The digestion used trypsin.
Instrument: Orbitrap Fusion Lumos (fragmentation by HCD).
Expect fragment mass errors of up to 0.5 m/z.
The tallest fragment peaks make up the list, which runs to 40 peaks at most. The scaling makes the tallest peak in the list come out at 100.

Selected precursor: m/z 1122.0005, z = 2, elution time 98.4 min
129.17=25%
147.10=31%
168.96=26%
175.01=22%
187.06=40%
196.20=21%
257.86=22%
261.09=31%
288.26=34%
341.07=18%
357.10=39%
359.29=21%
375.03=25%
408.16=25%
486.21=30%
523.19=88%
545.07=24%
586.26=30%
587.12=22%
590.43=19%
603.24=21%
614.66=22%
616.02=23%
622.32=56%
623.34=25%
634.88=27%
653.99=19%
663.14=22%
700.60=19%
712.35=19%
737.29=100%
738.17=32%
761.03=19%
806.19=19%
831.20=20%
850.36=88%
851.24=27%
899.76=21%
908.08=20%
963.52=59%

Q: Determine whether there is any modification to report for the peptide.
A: Yes, report carbamidomethylation on C6 and carbamidomethylation on C9.

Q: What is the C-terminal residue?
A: The residue is lysine (K).

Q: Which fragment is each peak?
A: 147.10 is y1, 168.96 is b2-H2O, 187.06 is b2, 261.09 is y2, 408.16 is y3, 523.19 is y4, 622.32 is y5, 623.34 is y5 isotope, 737.29 is y6, 738.17 is y6 isotope, 831.20 is b8-H2O, 850.36 is y7, 851.24 is y7 isotope, 963.52 is y8

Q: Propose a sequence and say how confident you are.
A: VSADTC(cam)NTC(cam)EAALLDVDFNK - confident

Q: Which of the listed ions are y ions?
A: y1, y2, y3, y4, y5, y6, y7 and y8.

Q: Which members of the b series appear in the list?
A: b2.

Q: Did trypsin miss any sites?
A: There are none.